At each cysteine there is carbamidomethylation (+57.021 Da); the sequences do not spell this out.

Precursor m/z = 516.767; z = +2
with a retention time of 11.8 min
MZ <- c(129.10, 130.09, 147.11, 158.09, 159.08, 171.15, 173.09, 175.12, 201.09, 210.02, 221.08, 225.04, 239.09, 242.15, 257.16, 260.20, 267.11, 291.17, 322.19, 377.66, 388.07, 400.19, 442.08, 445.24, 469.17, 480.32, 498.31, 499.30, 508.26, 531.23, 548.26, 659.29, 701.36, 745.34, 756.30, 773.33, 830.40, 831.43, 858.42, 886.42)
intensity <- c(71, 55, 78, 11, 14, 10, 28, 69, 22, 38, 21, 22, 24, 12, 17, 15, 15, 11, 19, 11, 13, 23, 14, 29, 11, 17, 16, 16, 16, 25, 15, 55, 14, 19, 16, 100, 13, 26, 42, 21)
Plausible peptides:
#1 RENMQNIK | 0.99
Modified residues: none; Molecular formula: C41H73N15O14S; Bond coverage: 5 of 7; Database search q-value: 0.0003; Protein: Serine/threonine-protein kinase RIO2 (RIOK2, Q9BVS4); Protein positions: 534-541; Species: Homo sapiens; Precursor neutral mass: 1031.519 Da
Annotated peaks: y1 at 147.11, y2 at 260.20, b3 at 400.19, b4 at 531.23, b5 at 659.29, b6 at 773.33, b7 at 886.42, y1-H2O at 129.10, y1-NH3 at 130.09, b6-NH3 at 756.30, a6 at 745.34, a7 at 858.42, prec-NH3(2+) at 508.26

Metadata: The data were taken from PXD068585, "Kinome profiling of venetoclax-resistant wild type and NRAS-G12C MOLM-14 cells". The sample was prepared from Homo sapiens. Experimental condition: strain: MOLM-14; material: cells; genotype: NRAS G12C; extract: multiplexed kinase inhibitor bead enrichment. Proteins were cut into peptides with trypsin. These are HCD spectra acquired on Q Exactive HF.